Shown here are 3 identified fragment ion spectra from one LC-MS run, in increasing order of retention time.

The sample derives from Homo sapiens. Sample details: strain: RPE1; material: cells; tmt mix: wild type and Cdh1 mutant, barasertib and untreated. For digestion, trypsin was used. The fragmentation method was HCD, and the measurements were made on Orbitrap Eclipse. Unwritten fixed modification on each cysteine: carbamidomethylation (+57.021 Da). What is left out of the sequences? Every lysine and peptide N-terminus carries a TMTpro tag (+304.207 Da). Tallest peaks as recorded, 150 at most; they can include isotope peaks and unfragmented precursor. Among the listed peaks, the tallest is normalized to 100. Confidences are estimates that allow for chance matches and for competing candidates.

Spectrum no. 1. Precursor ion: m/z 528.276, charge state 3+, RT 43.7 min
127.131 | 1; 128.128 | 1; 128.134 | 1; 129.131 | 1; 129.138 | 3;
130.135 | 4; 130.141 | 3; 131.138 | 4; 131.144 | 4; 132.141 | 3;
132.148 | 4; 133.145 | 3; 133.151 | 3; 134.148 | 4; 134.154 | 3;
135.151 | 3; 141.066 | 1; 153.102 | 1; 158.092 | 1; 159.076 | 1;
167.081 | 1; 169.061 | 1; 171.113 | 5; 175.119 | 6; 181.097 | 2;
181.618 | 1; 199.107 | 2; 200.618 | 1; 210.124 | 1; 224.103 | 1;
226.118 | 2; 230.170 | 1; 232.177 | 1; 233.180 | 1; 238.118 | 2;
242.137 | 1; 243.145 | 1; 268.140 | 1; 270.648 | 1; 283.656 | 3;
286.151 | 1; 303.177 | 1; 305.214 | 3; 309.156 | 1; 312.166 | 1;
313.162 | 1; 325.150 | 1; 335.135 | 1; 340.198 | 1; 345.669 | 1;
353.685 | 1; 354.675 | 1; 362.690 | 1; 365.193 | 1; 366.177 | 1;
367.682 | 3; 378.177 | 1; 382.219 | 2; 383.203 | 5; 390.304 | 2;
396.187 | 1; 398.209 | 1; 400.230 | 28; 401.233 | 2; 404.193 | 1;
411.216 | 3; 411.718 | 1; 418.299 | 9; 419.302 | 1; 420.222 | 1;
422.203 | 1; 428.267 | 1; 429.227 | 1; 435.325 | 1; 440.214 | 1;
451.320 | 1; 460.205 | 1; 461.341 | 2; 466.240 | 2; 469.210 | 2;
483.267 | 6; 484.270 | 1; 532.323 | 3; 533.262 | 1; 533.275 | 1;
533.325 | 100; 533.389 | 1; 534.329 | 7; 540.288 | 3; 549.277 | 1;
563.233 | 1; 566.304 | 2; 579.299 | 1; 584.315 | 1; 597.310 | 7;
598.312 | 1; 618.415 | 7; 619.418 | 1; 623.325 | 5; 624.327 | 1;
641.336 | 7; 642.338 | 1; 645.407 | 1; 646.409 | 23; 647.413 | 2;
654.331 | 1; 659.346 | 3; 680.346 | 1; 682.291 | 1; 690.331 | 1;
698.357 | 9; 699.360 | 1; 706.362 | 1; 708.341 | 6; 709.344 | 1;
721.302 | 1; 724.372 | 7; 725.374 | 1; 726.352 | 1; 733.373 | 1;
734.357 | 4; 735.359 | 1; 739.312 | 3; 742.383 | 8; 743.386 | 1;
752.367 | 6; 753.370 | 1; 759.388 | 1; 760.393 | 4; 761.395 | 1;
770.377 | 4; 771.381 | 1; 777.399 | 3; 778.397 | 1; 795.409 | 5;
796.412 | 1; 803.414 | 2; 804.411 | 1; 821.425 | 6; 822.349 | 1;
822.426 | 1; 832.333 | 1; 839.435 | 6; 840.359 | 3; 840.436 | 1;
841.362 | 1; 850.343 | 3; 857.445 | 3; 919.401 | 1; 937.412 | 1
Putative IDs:
- LDIPTGTT[+79.9663]PQR	high, 98%
Modified residues: phosphorylation on T8
Protein match: Kinesin-like protein KIF11 (KIF11, P52732)
Residues: 919-929
Species: Homo sapiens
Explained peaks: 127.13: reporter; 128.13: reporter; 128.13: reporter; 129.13: reporter; 129.14: reporter; 130.14: reporter; 130.14: reporter; 131.14: reporter; 131.14: reporter; 132.14: reporter; 132.15: reporter; 133.15: reporter; 133.15: reporter; 134.15: reporter; 134.15: reporter; 135.15: reporter; 141.07: TG-H2O internal; 158.09: y1-NH3+; 159.08: TG internal; 171.11: PT-CO internal; 175.12: y1+; 181.10: PT-H2O internal; 199.11: PT internal; 200.62: y3++; 226.12: PQ internal; 242.14: y4-H3PO4++; 286.15: y2-NH3+; 303.18: y2+; 305.21: intact tag; 382.22: y3-H2O+; 383.20: y3-NH3+; 390.30: a1+; 400.23: y3+; 401.23: y3+ isotope; 418.30: b1+; 419.30: b1+ isotope; 420.22: y8-H3PO4++; 460.21: y8-H2O++; 469.21: y8++; 483.27: y4-H3PO4+; 484.27: y4-H3PO4+ isotope; 533.33: b2+; 534.33: b2+ isotope; 563.23: y4-H2O+; 584.32: y5-H3PO4+; 618.42: a3+; 619.42: a3+ isotope; 641.34: y6-H3PO4+; 642.34: y6-H3PO4+ isotope; 646.41: b3+; 647.41: b3+ isotope; 682.29: y5+; 721.30: y6-H2O+; 739.31: y6+; 742.38: y7-H3PO4+; 743.39: y7-H3PO4+ isotope; 822.35: y7-H2O+; 839.44: y8-H3PO4+; 840.36: y7+; 840.44: y8-H3PO4+ isotope; 841.36: y7+ isotope; 919.40: y8-H2O+; 937.41: y8+

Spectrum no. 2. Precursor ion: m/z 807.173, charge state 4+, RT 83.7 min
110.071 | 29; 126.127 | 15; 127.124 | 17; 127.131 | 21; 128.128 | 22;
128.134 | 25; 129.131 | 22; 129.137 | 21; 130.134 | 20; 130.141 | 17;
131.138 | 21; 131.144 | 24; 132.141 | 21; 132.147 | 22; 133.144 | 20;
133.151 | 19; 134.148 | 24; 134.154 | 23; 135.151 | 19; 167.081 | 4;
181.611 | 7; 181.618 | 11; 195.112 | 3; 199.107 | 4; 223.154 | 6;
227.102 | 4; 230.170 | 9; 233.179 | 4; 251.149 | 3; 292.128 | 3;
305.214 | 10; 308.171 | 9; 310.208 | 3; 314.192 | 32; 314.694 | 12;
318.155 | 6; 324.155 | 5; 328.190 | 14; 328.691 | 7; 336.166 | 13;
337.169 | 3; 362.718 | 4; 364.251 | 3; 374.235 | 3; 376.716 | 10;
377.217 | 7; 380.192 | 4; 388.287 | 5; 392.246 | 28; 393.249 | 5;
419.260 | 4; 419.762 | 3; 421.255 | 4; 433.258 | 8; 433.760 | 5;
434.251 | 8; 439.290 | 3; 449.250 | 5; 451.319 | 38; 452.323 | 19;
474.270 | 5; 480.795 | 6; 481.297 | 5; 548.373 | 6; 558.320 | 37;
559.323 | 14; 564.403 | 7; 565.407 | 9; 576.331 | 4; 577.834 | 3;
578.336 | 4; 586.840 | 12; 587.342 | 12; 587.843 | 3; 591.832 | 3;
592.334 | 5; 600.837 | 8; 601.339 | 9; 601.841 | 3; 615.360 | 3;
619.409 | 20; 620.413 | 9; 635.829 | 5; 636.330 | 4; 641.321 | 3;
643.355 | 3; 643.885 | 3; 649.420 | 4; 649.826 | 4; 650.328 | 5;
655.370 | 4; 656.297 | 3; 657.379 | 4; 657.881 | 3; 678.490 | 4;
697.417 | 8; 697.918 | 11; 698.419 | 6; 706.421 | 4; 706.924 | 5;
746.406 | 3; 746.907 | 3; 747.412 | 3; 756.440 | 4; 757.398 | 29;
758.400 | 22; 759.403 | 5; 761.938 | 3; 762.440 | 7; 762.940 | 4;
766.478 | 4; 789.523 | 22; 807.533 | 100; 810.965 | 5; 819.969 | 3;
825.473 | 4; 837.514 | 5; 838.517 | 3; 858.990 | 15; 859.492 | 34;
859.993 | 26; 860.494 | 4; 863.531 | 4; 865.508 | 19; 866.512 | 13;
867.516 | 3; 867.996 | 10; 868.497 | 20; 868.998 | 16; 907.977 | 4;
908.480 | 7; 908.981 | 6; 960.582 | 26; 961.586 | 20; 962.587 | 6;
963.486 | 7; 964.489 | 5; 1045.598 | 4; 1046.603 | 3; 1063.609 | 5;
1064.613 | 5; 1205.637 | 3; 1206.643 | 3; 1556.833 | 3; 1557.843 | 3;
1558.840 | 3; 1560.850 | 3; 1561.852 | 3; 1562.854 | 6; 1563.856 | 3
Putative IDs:
- SPS[+79.9663]PPLPTHIPPEPPRT[+79.9663]PPFPAK	high, 98%
Modified residues: phosphorylation on S3 and phosphorylation on T17
Protein match: Phosphatase and actin regulator 4 (PHACTR4, Q8IZ21)
Residues: 342-364
Species: Homo sapiens
Explained peaks: 110.07: immonium H; 126.13: reporter; 127.12: reporter; 127.13: reporter; 128.13: reporter; 128.13: reporter; 129.13: reporter; 129.14: reporter; 130.13: reporter; 130.14: reporter; 131.14: reporter; 131.14: reporter; 132.14: reporter; 132.15: reporter; 133.14: reporter; 133.15: reporter; 134.15: reporter; 134.15: reporter; 135.15: reporter; 305.21: intact tag; 310.21: y3++; 318.16: PTH-H2O internal; 324.16: PPE internal; 336.17: PTH internal; 337.17: PTH internal isotope; 364.25: a1+; 392.25: b1+; 393.25: b1+ isotope; 449.25: LPTH internal; 451.32: y1+; 452.32: y1+ isotope; 480.80: y6++; 481.30: y6++ isotope; 558.32: b3-H3PO4+; 559.32: b3-H3PO4+ isotope; 600.84: b9-H3PO4++; 601.34: b9-H3PO4++ isotope; 601.84: b9-H3PO4++ 2nd isotope; 619.41: y3+; 620.41: y3+ isotope; 643.36: y14+++; 649.83: b9++; 650.33: b9++ isotope; 655.37: b4-H3PO4+; 656.30: b3+; 657.38: b10-H3PO4++; 657.88: b10-H3PO4++ isotope; 697.42: y10-H3PO4++; 697.92: y10-H3PO4++ isotope; 698.42: y10-H3PO4++ 2nd isotope; 746.41: y10++; 746.91: y10++ isotope; 747.41: y10++ 2nd isotope; 761.94: y11-H3PO4++; 766.48: y4+; 858.99: y13-H3PO4++; 863.53: y5+; 865.51: b6-H3PO4+; 866.51: b6-H3PO4+ isotope; 867.52: b6-H3PO4+ 2nd isotope; 907.98: y13++; 908.48: y13++ isotope; 908.98: y13++ 2nd isotope; 960.58: y6+; 961.59: y6+ isotope; 962.59: y6+ 2nd isotope; 963.49: b6+; 964.49: b6+ isotope; 1063.61: b8-H3PO4+; 1064.61: b8-H3PO4+ isotope

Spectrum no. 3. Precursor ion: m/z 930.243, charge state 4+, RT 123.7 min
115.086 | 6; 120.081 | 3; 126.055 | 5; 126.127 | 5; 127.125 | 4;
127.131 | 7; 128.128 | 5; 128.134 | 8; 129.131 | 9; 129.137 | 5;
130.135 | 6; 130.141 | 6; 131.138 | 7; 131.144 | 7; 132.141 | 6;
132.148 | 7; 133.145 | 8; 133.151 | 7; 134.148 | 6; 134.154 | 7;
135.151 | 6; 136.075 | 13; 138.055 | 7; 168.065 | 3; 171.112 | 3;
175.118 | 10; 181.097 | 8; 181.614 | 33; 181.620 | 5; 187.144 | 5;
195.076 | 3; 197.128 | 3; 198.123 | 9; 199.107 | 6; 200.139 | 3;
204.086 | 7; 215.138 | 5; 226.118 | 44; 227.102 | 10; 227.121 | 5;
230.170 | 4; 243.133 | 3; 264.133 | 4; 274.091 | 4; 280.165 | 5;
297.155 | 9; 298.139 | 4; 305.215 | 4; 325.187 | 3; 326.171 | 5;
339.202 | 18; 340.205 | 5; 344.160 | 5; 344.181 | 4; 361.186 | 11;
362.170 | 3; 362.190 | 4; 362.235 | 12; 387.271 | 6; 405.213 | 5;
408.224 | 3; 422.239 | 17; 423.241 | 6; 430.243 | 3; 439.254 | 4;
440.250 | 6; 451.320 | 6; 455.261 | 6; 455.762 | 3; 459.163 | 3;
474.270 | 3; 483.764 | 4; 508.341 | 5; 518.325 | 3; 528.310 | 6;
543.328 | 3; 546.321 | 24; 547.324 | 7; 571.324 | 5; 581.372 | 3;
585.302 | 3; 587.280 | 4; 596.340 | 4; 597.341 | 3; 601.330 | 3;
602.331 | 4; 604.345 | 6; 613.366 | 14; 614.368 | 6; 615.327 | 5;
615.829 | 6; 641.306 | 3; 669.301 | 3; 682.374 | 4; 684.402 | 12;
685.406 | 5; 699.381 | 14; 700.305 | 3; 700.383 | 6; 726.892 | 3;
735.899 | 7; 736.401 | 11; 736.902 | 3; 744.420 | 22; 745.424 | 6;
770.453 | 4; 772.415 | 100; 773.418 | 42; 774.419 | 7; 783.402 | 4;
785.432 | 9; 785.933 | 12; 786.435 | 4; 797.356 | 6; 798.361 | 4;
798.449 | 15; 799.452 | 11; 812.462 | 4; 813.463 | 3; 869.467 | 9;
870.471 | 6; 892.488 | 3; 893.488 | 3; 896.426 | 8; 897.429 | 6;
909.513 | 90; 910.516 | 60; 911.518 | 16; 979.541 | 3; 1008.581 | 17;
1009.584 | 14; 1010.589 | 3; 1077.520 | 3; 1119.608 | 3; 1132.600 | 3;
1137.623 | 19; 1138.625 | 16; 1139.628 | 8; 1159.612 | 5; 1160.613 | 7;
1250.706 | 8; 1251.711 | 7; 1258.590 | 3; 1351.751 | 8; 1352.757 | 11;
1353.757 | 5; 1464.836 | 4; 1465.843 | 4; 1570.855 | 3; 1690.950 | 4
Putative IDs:
- GPSPEPPPS[+79.9663]PLQVPTYPQLTLEVPQAPEVLR	high, 98%
Modified residues: phosphorylation on S9
Protein match: Nck-associated protein 5-like (NCKAP5L, Q9HCH0)
Residues: 569-599
Species: Homo sapiens
Explained peaks: 126.13: reporter; 127.13: reporter; 127.13: reporter; 128.13: reporter; 128.13: reporter; 129.13: reporter; 129.14: reporter; 130.14: reporter; 130.14: reporter; 131.14: reporter; 131.14: reporter; 132.14: reporter; 132.15: reporter; 133.15: reporter; 133.15: reporter; 134.15: reporter; 134.15: reporter; 135.15: reporter; 136.08: immonium Y; 171.11: PT-CO internal; 175.12: y1+; 181.10: PT-H2O internal; 187.14: LT-CO internal; 197.13: VP internal; 198.12: PQ-CO internal; 199.11: PT internal; 215.14: LT internal; 226.12: PQ internal; 227.10: PE internal; 227.12: PQ internal isotope; 243.13: LE internal; 297.16: PQA internal; 298.14: APE internal; 305.22: intact tag; 325.19: QVP internal; 326.17: EVP internal; 339.20: PLQ internal; 340.21: PLQ internal isotope; 344.16: PTY-H2O internal; 344.18: TLE internal; 362.17: PTY internal; 362.24: b1+; 387.27: y3+; 439.25: LEVP internal; 440.25: PQLT internal; 455.26: y8++; 455.76: y8++ isotope; 459.16: PPPS[+79.9663] internal; 518.33: a3+; 528.31: b3-H2O+; 546.32: b3+; 547.32: b3+ isotope; 587.28: PTYPQ internal; 596.34: y5-NH3+; 597.34: y5-NH3+ isotope; 613.37: y5+; 614.37: y5+ isotope; 669.30: PPPS[+79.9663]PL internal; 682.37: PQLTLE internal; 684.40: y6+; 685.41: y6+ isotope; 700.31: PPS[+79.9663]PLQ internal; 744.42: a5+; 745.42: a5+ isotope; 772.42: b5+; 773.42: b5+ isotope; 774.42: b5+ 2nd isotope; 812.46: y7+; 813.46: y7+ isotope; 869.47: b6+; 870.47: b6+ isotope; 892.49: y8-NH3+; 909.51: y8+; 910.52: y8+ isotope; 911.52: y8+ 2nd isotope; 1008.58: y9+; 1009.58: y9+ isotope; 1010.59: y9+ 2nd isotope; 1119.61: y10-H2O+; 1132.60: b9-H3PO4+; 1137.62: y10+; 1138.63: y10+ isotope; 1139.63: y10+ 2nd isotope; 1250.71: y11+; 1251.71: y11+ isotope; 1351.75: y12+; 1352.76: y12+ isotope; 1353.76: y12+ 2nd isotope; 1464.84: y13+; 1465.84: y13+ isotope